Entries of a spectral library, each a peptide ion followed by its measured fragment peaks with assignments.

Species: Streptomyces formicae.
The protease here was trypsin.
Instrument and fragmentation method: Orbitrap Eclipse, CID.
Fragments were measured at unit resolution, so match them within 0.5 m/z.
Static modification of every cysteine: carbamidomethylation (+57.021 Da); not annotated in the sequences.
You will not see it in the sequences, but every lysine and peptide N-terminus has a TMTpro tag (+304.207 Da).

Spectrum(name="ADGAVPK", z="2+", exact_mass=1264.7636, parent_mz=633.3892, peak_list=[(580.90, 100), (548.39, 73, "y(2)"), (718.40, 60, "y(4) or b(5)"), (598.32, 40), (534.39, 39), (491.27, 30, "b(2)"), (607.02, 27), (775.51, 24, "y(5)"), (624.36, 17, "prec-18^2"), (1110.72, 17), (619.31, 16, "b(4)"), (1105.63, 15), (580.33, 15), (615.47, 15), (598.79, 15), (1109.72, 15), (540.41, 12), (624.85, 12), (607.55, 11), (605.37, 10), (1107.63, 10), (1036.56, 10), (1111.68, 10), (376.23, 8, "b(1)"), (611.30, 8), (1108.58, 8), (647.54, 7, "y(3)"), (890.57, 7, "y(6)"), (451.34, 6, "y(1)"), (871.40, 6), (719.35, 6), (872.94, 5), (610.92, 5), (613.32, 5), (591.25, 5), (616.21, 5), (871.71, 5), (1106.66, 4), (518.32, 4), (690.42, 4, "a(5)"), (651.64, 4), (872.49, 4), (753.47, 4), (869.97, 4), (569.44, 4), (586.98, 3), (610.43, 3), (612.70, 3), (601.27, 3, "b(4)-18"), (869.49, 3), (549.25, 3, "y(2) isotope"), (589.36, 3), (872.03, 3), (601.68, 3), (1104.57, 3), (609.74, 3), (612.06, 3), (649.38, 3), (614.54, 3), (602.08, 3), (550.71, 3), (516.30, 3), (305.14, 3), (592.29, 3)])
ID confidence: 0.99

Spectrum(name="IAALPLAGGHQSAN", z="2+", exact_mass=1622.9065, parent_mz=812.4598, peak_list=[(746.45, 100, "b(13)^2"), (667.40, 94, "b(11)^2"), (804.00, 79), (673.49, 78, "b(4)"), (710.95, 72, "b(12)^2"), (737.43, 58), (951.49, 44, "y(10)"), (711.72, 35), (803.48, 31, "prec-18^2"), (603.38, 30, "b(10)^2"), (1206.62, 27, "y(13)"), (611.89, 26), (954.61, 23, "b(7)"), (783.16, 22), (795.01, 21), (560.40, 20, "b(3)"), (737.91, 20), (589.42, 19), (759.97, 19), (1463.81, 18), (786.02, 18), (744.84, 17), (418.31, 17, "b(1)"), (653.35, 16, "y(7)-17"), (1068.73, 15, "b(9)"), (701.88, 15), (794.32, 15), (777.63, 15), (1205.81, 14, "b(10)"), (795.39, 14), (670.32, 13, "y(7)"), (934.42, 13, "y(10)-17"), (883.64, 12, "b(6)"), (782.60, 12), (667.94, 12), (1064.48, 11, "y(11)"), (489.39, 10, "b(2)"), (952.34, 10, "y(10) isotope"), (741.34, 10, "y(8)"), (1011.64, 9, "b(8)"), (969.10, 9), (800.75, 8), (786.44, 8), (1116.54, 8), (556.19, 8, "y(5)"), (732.44, 8), (1140.16, 8), (732.81, 7), (613.29, 7, "y(6)"), (696.74, 6), (800.32, 6), (661.31, 6), (1465.78, 6), (1466.86, 6), (789.07, 6), (1138.00, 6), (787.71, 6), (794.66, 6), (747.26, 6), (777.03, 6), (1469.73, 6), (972.54, 6), (1464.66, 6), (723.89, 6)])
ID confidence: 0.99

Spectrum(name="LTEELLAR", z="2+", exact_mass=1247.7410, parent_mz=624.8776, peak_list=[(1088.66, 100), (584.44, 52), (777.46, 51, "b(4)"), (1094.60, 50), (1090.62, 46), (615.99, 45, "prec-18^2"), (1089.58, 42), (472.37, 38, "y(4)"), (600.68, 37), (1093.69, 35), (601.36, 32, "y(5)"), (890.53, 30, "b(5)"), (575.62, 29), (1092.60, 26), (1091.62, 25), (1003.65, 23, "b(6)"), (1074.67, 23, "b(7)"), (418.33, 20, "b(1)"), (831.38, 19, "y(7)"), (682.96, 18), (1087.68, 17), (589.73, 17), (648.38, 17, "b(3)"), (576.07, 15), (598.60, 13), (451.31, 12), (831.69, 12), (607.09, 12), (590.23, 11), (602.85, 10), (679.40, 10), (544.67, 10), (1019.47, 10), (533.78, 9), (603.82, 9), (550.38, 8), (589.25, 8), (519.36, 7, "b(2)"), (1016.57, 7), (613.74, 7), (390.34, 7, "a(1)"), (649.67, 7), (857.97, 6), (1118.60, 6), (730.45, 6, "y(6)"), (724.86, 6), (595.19, 6), (445.77, 6), (1088.29, 6), (572.42, 6), (612.91, 6), (749.39, 5), (580.27, 5), (1075.63, 5, "b(7) isotope"), (604.23, 5), (501.95, 5), (545.12, 5), (778.52, 4, "b(4) isotope"), (573.70, 4), (944.47, 4), (564.34, 4), (567.94, 4), (1116.60, 4), (305.22, 4)])
ID confidence: 0.99

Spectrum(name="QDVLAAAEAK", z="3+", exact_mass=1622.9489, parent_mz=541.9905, peak_list=[(507.05, 100), (587.28, 75, "b(9)^2"), (487.32, 72, "b(7)^2"), (451.31, 71, "y(1)"), (451.77, 58, "b(6)^2"), (522.42, 45, "y(2)"), (587.84, 41), (551.78, 33, "b(8)^2"), (452.33, 23), (651.44, 23, "y(3)"), (527.39, 20), (416.22, 17, "b(5)^2"), (523.42, 15, "y(2) isotope"), (487.85, 14), (552.30, 13), (533.35, 13), (652.41, 12), (524.28, 11), (532.74, 11), (515.57, 8), (831.53, 8, "b(5)"), (902.56, 8, "b(6)"), (481.23, 8), (476.84, 7), (651.92, 7), (531.29, 7, "b(2)-17"), (586.78, 6), (517.59, 6), (722.40, 6, "y(4)"), (416.77, 6), (481.71, 6), (493.21, 5), (450.32, 5), (516.15, 5), (529.36, 5), (529.80, 5), (636.79, 5), (521.34, 5), (525.25, 5), (468.57, 5), (468.19, 4), (534.72, 4), (728.39, 4), (760.53, 4, "b(4)"), (388.21, 4), (535.09, 4), (492.86, 4), (668.82, 4), (525.85, 4), (486.72, 4), (443.82, 4), (321.18, 4), (509.16, 4), (530.23, 4), (638.15, 4), (507.88, 3), (633.38, 3, "y(3)-18"), (512.10, 3), (504.33, 3, "y(2)-18"), (361.75, 3), (646.54, 3), (652.84, 3), (647.30, 3), (653.43, 3)])
ID confidence: 0.99